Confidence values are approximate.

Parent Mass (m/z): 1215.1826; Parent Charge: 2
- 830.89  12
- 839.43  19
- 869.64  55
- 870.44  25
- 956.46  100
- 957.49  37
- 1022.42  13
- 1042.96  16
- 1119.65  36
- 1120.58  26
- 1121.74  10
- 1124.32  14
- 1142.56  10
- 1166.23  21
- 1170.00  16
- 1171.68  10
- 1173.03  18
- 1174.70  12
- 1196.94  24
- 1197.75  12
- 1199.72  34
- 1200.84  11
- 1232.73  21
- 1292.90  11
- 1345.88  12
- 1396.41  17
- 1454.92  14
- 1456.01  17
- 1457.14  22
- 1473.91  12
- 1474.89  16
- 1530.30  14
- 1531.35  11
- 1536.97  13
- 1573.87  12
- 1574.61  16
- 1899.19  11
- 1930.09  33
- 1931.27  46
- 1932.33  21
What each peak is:
- y7, 869.64
- y8 +S, 956.46
- y9 +Y, 1119.65
- y10 +L, 1232.73
- y11 +L, 1345.88
- y12 +Q[+0.9840], 1474.89
- y13 +V, 1573.87
- y16 +PLF, 1931.27
- b13, 1473.91
- b8-NH3, 839.43
- b12-H2O, 1292.90
- b13-H2O, 1456.01
- y7 M+1, 870.44
- y8 M+1, 957.49
- y9 M+1, 1120.58
- y16 M+1, 1932.33
Rank 1: GLNTIPLFVQ[+0.9840]LLYSPIENIQR (fairly high, 85%) / GLNTIPLFVQLLYSPIENIQR picked at isotope +1 (very low, 5%)
Modified residues: deamidation on Q10
Elemental formula: C113H181N27O32
Intensity explained: 55%
Bond coverage: 8 of 20
Protein match: Catenin beta-1 (CTNNB1, P35222)
Position in protein: 592-612
Precursor neutral mass: 2428.351 Da

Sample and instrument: The sample comes from Homo sapiens. Protease for the digest: trypsin. The measurements used LTQ Orbitrap Velos as the mass spectrometer and CID for fragmentation. Fragments were measured at unit resolution, so match them within 0.5 m/z.